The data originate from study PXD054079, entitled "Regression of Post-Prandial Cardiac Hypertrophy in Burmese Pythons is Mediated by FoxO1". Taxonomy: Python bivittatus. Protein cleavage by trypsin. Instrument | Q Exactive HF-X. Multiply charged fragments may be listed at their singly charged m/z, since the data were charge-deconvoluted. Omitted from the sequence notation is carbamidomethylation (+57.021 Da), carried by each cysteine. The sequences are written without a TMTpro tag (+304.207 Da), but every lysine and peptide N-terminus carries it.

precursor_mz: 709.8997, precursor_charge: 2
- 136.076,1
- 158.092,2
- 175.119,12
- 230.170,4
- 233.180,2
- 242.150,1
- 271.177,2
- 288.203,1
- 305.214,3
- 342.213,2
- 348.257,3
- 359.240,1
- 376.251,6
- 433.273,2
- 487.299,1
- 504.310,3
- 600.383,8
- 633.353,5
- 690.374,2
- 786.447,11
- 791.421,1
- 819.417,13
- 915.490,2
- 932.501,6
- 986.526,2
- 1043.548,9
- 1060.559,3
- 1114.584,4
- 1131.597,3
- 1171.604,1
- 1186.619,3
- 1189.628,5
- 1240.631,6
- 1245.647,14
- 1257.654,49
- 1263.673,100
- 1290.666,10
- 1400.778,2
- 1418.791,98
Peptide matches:
#1 AGAEGELQALR | near certain
PTMs: only the fixed ones | Share of listed intensity explained: 49% | Backbone bonds with an ion: 10 of 10 | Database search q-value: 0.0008 | Protein: Plectin isoform X1 (LOC103048428, A0A9F3QTW4) | Measured neutral mass: 1417.785 Da | Order not fixed by the main ion series: none
Fragment assignments:
175.119: y_1
288.203: y_2
359.240: y_3
487.299: y_4
600.383: y_5
786.447: y_7
915.490: y_8
986.526: y_9
1043.548: y_10
376.251: b_1
433.273: b_2
504.310: b_3
633.353: b_4
690.374: b_5
819.417: b_6
932.501: b_7
1060.559: b_8
1131.597: b_9
158.092: y_1-NH3
271.177: y_2-NH3
342.213: y_3-NH3
348.257: a_1
791.421: a_6
1418.791: precursor
305.214: whole tag